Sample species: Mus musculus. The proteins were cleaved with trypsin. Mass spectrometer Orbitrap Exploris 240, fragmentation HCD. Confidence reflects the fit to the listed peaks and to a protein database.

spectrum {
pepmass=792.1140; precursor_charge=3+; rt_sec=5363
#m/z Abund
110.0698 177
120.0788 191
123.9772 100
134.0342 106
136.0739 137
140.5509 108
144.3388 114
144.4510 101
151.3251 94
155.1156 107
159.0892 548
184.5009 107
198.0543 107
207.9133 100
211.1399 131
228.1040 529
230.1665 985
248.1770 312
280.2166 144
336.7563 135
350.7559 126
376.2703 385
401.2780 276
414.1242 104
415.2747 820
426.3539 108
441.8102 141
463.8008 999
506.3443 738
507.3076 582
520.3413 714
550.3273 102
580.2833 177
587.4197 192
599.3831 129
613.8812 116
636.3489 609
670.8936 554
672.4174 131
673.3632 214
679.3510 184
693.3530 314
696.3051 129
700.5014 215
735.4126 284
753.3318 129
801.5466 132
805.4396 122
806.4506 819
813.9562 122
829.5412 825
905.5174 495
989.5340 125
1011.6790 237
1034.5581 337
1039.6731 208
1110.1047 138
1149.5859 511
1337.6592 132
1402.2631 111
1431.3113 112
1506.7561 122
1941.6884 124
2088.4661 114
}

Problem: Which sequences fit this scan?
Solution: {"[TMT6plex]-K[TMT6plex]LEPIWN[Deamidated]EVGLEMK[TMT6plex]": 0.99}

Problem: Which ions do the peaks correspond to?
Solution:
376.2703	y1
507.3076	y2
636.3489	y3
806.4506	y5
905.5174	y6
1034.5581	y7
1149.5859	y8
587.4197	b1
700.5014	b2
350.7559	b2^2
829.5412	b3
415.2747	b3^2
463.8008	b4^2
1039.6731	b5
520.3413	b5^2
670.8936	b7^2
735.4126	b8^2
801.5466	a3
1011.6790	a5
211.1399	internal PI
159.0892	immonium W
230.1665	intact tag